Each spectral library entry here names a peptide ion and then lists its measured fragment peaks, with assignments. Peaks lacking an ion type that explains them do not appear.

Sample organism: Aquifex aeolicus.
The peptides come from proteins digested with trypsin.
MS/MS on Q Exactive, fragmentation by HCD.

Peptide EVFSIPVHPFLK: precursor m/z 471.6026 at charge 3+
201.123 882 a2
211.107 158 b2-18
229.118 150 b2
321.192 138 y5^2
334.188 178 internal-PVH
419.251 861 y7^2
475.795 155 y8^2
504.318 673 y4
578.306 148 internal-PVHPF
641.375 349 y5
691.392 139 internal-PVHPFL
740.444 125 y6
837.496 999 y7
Estimated confidence: 0.99

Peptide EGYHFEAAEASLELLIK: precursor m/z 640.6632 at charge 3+
173.092 223 internal-EA-28
173.129 321 internal-SL-28
199.180 297 internal-LL-28
201.087 351 internal-EA
201.123 321 internal-SL
215.139 290 internal-LE-28
227.176 281 internal-LL
243.133 543 internal-LE
260.197 452 y2
356.218 352 internal-LEL
373.282 257 y3
443.251 219 internal-SLEL
486.363 360 y4
615.409 643 y5
728.490 542 y6
745.292 380 b6-18
763.306 276 b6
815.527 999 y7
816.324 553 b7-18
834.335 680 b7
886.560 658 y8
887.370 306 b8-18
905.378 820 b8
997.599 190 y9-18
1015.599 245 y9
1016.409 203 b9-18
1034.415 604 b9
Estimated confidence: 0.99

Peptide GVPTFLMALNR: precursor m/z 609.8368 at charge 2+
175.119 146 y1
328.165 222 internal-PTF-18
346.176 231 internal-PTF
459.262 144 internal-PTFL
473.283 336 y4
531.792 362 y9^2
604.325 851 y5
717.407 669 y6
864.475 999 y7
965.524 560 y8
1062.576 395 y9
Estimated confidence: 0.99

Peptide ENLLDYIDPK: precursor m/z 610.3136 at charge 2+
226.082 202 b2-18
226.155 117 y2-18
228.134 44 internal-NL
244.093 313 b2
244.165 999 y2
339.166 191 b3-18
357.176 122 b3
359.192 111 y3
392.181 75 internal-LDY
567.276 47 b5-18
635.340 168 y5
750.366 440 y6
863.450 295 y7
976.533 100 y8
Estimated confidence: 0.99